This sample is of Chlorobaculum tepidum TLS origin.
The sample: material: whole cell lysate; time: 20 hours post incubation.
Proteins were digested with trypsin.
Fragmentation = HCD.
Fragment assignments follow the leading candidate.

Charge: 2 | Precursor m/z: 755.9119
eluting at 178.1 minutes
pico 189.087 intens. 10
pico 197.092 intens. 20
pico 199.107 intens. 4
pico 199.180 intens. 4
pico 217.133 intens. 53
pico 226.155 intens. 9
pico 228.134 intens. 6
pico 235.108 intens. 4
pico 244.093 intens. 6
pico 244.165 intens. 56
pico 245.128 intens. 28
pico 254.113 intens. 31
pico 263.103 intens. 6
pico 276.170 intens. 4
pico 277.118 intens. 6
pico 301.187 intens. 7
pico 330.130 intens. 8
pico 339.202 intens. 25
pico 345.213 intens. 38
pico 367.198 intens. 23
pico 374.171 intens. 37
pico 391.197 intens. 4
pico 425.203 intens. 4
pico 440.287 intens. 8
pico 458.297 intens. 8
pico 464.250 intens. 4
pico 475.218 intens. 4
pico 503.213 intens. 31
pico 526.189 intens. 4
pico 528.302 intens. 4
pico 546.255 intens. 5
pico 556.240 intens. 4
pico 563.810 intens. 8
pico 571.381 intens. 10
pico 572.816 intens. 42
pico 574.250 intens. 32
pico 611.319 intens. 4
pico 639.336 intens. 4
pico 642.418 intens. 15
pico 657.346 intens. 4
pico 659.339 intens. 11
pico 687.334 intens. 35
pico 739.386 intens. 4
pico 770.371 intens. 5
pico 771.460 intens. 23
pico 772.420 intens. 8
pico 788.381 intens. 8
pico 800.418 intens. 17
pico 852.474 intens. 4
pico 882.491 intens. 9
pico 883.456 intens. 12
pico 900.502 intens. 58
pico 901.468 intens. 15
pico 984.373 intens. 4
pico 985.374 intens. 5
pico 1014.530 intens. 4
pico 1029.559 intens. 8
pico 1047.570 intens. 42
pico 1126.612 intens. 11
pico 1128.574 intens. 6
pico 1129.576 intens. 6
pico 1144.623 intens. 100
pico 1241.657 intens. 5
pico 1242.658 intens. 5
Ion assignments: b2 (197.092), int(TP) (199.107), int(PF-28) (217.133), y2-18 (226.155), y2 (244.165), int(PF) (245.128), b3 (254.113), int(FE) (277.118), int(EEA) (330.130), a4 (339.202), y3 (345.213), b4 (367.198), int(PFE) (374.171), y4-18 (440.287), y4 (458.297), b5 (464.250), int(PFEE) (503.213), y10-18(2+) (563.810), y5 (571.381), y10(2+) (572.816), int(PFEEA) (574.250), b6 (611.319), y6 (642.418), int(PFEEAL) (687.334), y7 (771.460), y8-18 (882.491), y8 (900.502), y9-18 (1029.559), y9 (1047.570), y10-18 (1126.612), y10 (1144.623)
Plausible peptides:
* VN[-17.0265]GLPFEEALLTPK: medium